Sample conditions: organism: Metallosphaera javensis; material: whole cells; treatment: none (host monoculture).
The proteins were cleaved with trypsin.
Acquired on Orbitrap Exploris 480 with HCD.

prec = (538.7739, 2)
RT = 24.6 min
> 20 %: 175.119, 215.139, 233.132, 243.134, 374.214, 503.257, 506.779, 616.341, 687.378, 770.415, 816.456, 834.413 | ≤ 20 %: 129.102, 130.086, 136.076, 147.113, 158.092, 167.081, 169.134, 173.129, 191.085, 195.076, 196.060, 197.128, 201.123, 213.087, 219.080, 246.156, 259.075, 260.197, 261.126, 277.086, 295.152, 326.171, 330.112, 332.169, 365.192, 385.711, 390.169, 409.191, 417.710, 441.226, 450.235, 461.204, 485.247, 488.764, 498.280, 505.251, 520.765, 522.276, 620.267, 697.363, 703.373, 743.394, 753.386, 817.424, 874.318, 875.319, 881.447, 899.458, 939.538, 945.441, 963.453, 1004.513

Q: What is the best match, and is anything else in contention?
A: LEM(+15.99)ALEQAR - 99%

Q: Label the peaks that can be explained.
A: 687.378 y6+, 215.139 a2+, 770.415 y7-CH4SO+, 503.257 y4+, 616.341 y5+, 834.413 y7+, 175.119 y1+, 243.134 b2+, 374.214 y3+, 385.711 y7-CH4SO++, 259.075 int. EM(+15.99)-H2O, 899.458 y8-CH4SO+, 390.169 b3+, 246.156 y2+, 219.080 int. M(+15.99)A, 191.085 int. M(+15.99)A-CO, 963.453 y8+, 417.710 y7++, 461.204 b4+, 277.086 int. EM(+15.99), 326.171 b3-CH4SO+, 158.092 y1-NH3+, 945.441 y8-H2O+, 485.247 y4-H2O+

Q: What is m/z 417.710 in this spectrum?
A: m/z 417.710, ion y7++, the last 7 residues (MALEQAR), charge 2+.

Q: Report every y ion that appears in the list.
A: y1, y2, y3, y4, y5, y6, y7 and y8.